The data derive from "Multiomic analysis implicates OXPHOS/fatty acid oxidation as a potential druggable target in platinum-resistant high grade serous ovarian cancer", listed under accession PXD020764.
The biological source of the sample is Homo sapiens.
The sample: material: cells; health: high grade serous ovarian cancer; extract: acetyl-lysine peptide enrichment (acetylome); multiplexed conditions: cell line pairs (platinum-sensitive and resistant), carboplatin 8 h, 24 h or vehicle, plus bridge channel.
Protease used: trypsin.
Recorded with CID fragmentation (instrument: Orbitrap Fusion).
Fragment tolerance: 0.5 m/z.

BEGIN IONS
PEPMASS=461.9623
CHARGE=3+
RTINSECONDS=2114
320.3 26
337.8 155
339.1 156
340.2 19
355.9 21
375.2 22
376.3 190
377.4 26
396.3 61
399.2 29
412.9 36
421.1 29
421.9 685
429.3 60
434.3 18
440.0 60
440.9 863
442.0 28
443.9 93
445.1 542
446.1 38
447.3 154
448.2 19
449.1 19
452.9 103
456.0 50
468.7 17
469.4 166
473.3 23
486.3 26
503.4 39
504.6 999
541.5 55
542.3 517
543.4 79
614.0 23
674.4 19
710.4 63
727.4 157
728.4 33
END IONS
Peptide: [+229.1629]-GAAIPAK[+42.0106]GAK[+229.1629] (prob. 99%)
Modified residues: a TMT 6/10/11-plex tag on the N-terminus, acetylation on K7 and a TMT 6/10/11-plex tag on K10 | Formula: C57[13C]8H112N14[15N]2O16 | Mass error: -0.0 ppm | Intensity explained: 70% | Source protein: Nucleolin (NCL, P19338) | Protein's organism: Homo sapiens | Neutral mass: 1382.865 Da | Order not shown by the fragments: G1-I4
Assignments: 320.3: b5++ | 337.8: y4++ | 376.3: y1 | 377.4: y1 isotope | 421.9: y6++ | 440.9: b7++ | 447.3: y2 | 448.2: y2 isotope | 469.4: b8++ | 486.3: y3-H2O | 504.6: b9++ or y3 | 542.3: b4 | 543.4: b4 isotope | 674.4: y4 | 710.4: b6